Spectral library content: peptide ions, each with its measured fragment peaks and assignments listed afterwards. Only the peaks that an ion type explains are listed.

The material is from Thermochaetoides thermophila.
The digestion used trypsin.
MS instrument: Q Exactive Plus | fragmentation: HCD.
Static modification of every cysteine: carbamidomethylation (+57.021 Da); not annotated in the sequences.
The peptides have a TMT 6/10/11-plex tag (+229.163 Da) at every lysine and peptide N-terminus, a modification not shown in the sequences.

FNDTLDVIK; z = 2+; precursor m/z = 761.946
120.08 5 immonium F
230.17 90 cleaved tag
349.24 12 a1
376.27 90 y1
377.24 28 b1
489.36 34 y2
491.28 14 b2
588.43 77 y3
606.31 98 b3
703.45 29 y4
707.35 22 b4
752.95 34 p-H2O++
753.44 50 p-NH3++
816.54 15 y5
820.44 20 b5
917.59 65 y6
935.47 100 b6
1032.62 11 y7
1034.53 42 b7
1146.66 27 y8
1147.62 38 b8
Reliability: 0.99

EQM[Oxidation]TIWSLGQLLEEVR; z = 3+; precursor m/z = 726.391
159.09 36 immonium W
173.13 6 int(SL-CO)
175.12 15 y1
186.09 6 int(GQ)
201.12 6 int(SL)
256.11 6 int(WS-H2O)
274.12 3 int(WS)
274.19 17 y2
299.17 7 int(LGQ)
359.21 4 b1
403.23 12 y3
487.27 14 b2
532.27 20 y4
634.31 17 b3
645.36 41 y5
671.36 9 b4-CH4SO
707.36 4 a4
717.34 19 b4-H2O
735.35 46 b4
758.44 30 y6
784.44 13 b5-CH4SO
820.44 10 a5
830.43 6 b5-H2O
848.44 72 b5
869.47 6 y7-NH3
886.50 18 y7
926.49 8 y8-NH3
943.52 100 y8
970.52 5 b6-CH4SO
1006.52 3 a6
1034.52 14 b6
1056.60 24 y9
1103.54 18 b7-H2O
1121.55 14 b7
1126.61 4 y10-NH3
1143.63 39 y10
1329.71 41 y11
Reliability: 0.90

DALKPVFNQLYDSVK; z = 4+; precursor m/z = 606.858
120.08 13 immonium F
136.08 30 immonium Y
197.13 4 int(PV)
230.17 10 cleaved tag
262.12 5 int(FN)
279.10 4 int(YD)
376.27 58 y1
443.79 84 b4++
458.24 7 int(PVFN)
475.34 22 y2
529.32 5 b3
541.85 59 b6++
562.38 44 y3
586.30 4 int(PVFNQ)
615.39 41 b7++
659.39 6 y4-H2O
672.41 53 b8++
677.40 53 y4
727.92 8 b9-NH3++
736.44 100 b9++
784.47 5 b10-NH3++
792.98 29 b10++
822.46 6 y5-H2O
840.47 53 y5
886.58 5 b4
932.02 4 b12++
953.55 6 y6
966.54 5 b13-H2O++
Reliability: 0.99

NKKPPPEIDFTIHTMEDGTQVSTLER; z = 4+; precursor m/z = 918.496
110.07 49 immonium H
175.12 12 y1
230.17 18 cleaved tag
529.87 29 b3++
569.69 10 b9+++
570.02 13 b9+++ isotope
605.32 16 y5
618.71 7 b10+++
619.04 14 b10+++ isotope
652.39 25 b11+++
690.08 9 b12+++
704.39 12 y6
735.77 23 b13+++
739.97 12 b7++
769.45 30 b14+++
793.36 22 y14-H2O++
802.37 31 y14++
832.45 12 y7
854.02 69 b9++
856.15 12 b16+++
856.48 22 b16+++ isotope
894.49 21 b17+++
913.99 52 p-H2O++++
914.25 77 p-NH3++++
914.50 100 p-NH3++++ isotope
927.56 31 b10++
933.50 7 y8
969.08 44 b11-H2O++
978.08 85 b11++
989.87 9 b20+++
990.52 48 y9
1025.62 36 b12-H2O++
1034.62 62 b12++
1058.73 15 b3
1105.54 32 y10
1166.28 8 b25+++
1234.59 26 y11
1365.63 41 y12
1466.68 40 y13
1603.74 8 y14
Reliability: 0.99

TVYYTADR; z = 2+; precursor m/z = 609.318
112.09 10 immonium R-NH3
136.08 18 immonium Y
158.09 14 y1-NH3
175.12 100 y1
230.17 88 cleaved tag
273.12 17 y2-NH3
303.22 12 a1
331.22 31 b1
430.28 21 b2
593.35 35 b3
600.31 17 p-H2O++
756.41 32 b4
788.36 19 y6
857.46 22 b5
887.43 24 y7
1043.52 51 b7
Reliability: 0.99